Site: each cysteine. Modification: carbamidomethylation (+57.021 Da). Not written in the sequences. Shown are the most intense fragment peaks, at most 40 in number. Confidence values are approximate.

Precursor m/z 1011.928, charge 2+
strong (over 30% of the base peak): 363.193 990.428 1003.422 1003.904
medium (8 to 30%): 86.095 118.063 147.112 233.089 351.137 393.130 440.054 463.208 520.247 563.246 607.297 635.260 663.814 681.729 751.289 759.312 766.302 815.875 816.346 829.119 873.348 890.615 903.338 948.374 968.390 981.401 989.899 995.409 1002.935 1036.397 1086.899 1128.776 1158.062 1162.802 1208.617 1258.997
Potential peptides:
1. [+43.0058]-SFDIGYDGEDHHIMSEK [30%]
2. something unlisted [70%]
Neutral mass: 2021.841 Da
Peak assignments: imm(L/I) 86.095; y1 147.112; y3 363.193; b5 563.246; y13^2 759.312; y14^2 815.875; p-H2O^2 1002.935; p-NH3^2 1003.422

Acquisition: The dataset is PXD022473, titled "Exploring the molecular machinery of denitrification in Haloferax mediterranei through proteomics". The sample was prepared from Haloferax mediterranei ATCC 33500. Experimental condition: strain: R-4 (ATCC 33500); material: membrane fraction (detergent micelles); genotype: wild type; treatment: anaerobic with 50 mM nitrate (denitrifying); time: 6 days anaerobic incubation; medium: 20% salt water with 0.5% yeast extract; extract: Triton X-100 solubilised membrane proteins; method: reversed-phase peptide LC, positive ESI QTOF, Auto MS/MS. The peptides result from digestion with trypsin. Spectra were acquired by CID fragmentation.